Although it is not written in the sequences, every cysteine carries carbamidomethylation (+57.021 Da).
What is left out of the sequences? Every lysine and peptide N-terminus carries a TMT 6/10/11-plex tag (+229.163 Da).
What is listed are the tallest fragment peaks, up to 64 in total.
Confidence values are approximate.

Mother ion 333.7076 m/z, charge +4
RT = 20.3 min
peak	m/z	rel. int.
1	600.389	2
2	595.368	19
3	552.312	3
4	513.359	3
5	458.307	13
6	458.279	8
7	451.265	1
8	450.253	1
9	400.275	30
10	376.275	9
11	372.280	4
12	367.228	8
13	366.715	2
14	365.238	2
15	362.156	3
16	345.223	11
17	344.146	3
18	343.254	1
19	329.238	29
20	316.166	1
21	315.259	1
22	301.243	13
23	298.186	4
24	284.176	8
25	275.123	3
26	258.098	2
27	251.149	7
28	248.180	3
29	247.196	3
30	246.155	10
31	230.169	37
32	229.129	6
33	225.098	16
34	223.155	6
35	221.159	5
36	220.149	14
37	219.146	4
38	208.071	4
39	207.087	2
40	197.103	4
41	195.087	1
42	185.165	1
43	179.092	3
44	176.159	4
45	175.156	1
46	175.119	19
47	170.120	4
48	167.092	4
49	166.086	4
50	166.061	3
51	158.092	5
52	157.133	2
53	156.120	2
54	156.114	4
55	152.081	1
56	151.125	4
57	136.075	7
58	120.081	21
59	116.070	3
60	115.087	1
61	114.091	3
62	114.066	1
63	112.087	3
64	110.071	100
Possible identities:
1) VALSHHLVAR, 99%
Bond coverage: 9 of 9
Source protein: Clustered mitochondria protein homolog (CLUH, O75153)
Residues: 1145-1154
Precursor neutral mass: 1330.801 Da
Assigned peaks: 110.071 immonium H | 112.087 immonium R-17 | 158.092 y1-17 | 175.119 y1 | 197.103 SH-28 internal | 207.087 SH-18 internal | 223.155 HL-28 internal | 225.098 SH internal | 229.129 y2-17 | 230.169 intact tag | 246.155 y2 | 251.149 HL internal | 275.123 HH internal | 298.186 y5^2 | 301.243 a1 | 329.238 b1 | 344.146 SHH-18 internal | 345.223 y3 | 362.156 SHH internal | 366.715 y6^2 | 372.280 a2 | 400.275 b2 | 458.307 y4 | 513.359 b3 | 595.368 y5 | 600.389 b4

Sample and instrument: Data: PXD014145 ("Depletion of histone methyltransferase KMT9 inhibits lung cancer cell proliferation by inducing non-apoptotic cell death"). Source organism: Homo sapiens. The sample: strain: A549; material: cells; time: 3 days after transfection; medium: DMEM with 10% fetal calf serum; mixed conditions: siControl and siKMT9alpha knock-down, 4 replicates each. Proteolysis was carried out with trypsin. The peptide ions were fragmented by HCD; the mass spectrometer was Q Exactive.